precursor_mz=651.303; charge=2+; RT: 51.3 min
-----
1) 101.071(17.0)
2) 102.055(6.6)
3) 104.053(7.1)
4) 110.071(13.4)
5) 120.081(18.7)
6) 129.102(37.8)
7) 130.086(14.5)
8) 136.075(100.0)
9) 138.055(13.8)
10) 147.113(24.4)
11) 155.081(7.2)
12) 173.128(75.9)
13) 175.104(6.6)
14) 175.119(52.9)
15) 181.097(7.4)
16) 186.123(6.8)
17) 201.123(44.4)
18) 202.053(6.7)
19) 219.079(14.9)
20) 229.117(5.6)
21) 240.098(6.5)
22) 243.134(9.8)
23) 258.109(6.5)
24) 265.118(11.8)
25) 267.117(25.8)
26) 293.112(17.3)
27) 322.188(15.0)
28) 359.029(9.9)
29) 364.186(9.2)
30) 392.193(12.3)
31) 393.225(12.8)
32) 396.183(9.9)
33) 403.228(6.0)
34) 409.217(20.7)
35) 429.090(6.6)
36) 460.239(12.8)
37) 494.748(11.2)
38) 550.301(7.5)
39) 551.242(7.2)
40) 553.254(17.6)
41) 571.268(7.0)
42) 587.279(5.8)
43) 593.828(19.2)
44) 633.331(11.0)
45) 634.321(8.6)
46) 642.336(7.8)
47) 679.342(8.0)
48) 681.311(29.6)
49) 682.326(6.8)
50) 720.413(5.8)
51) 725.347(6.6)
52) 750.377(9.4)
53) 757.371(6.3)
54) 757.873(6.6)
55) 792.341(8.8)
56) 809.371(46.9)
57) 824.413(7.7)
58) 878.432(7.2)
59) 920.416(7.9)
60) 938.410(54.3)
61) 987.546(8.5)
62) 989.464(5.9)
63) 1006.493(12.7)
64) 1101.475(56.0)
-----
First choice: SLYEQQC(+57.02)AFR - 99%
Modified residues: carbamidomethylation on C7 | Chemical formula: C56H84N16O18S | Monoisotopic mass: 1300.5870 Da | Intensity explained: 57% | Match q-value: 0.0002 | Precursor neutral mass: 1300.591 Da
Ions assigned:
imm. Q	101.07
imm. E	102.06
imm. F	120.08
imm. Y	136.08
a2	173.13
y1	175.12
b2	201.12
EQ-H2O internal	240.10
EQ internal	258.11
YE-CO internal	265.12
YE internal	293.11
y2	322.19
b3	364.19
y3	393.23
y8++	551.24
y4	553.25
y5	681.31
y6-NH3	792.34
y6	809.37
y7	938.41
y8	1101.48

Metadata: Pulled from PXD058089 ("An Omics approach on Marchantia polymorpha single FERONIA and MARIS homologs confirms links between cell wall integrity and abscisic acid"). The sample was taken from Marchantia polymorpha. Experimental condition: run type: fraction series; material: thallus with rhizoids; pooled conditions: Tak-1, Tak-2, Mpfer-1, Mpmri-1; extract: strong cation exchange fractionation; fraction: SCX fraction 8. For digestion, trypsin was used. Data were collected with HCD fragmentation on Q Exactive Plus.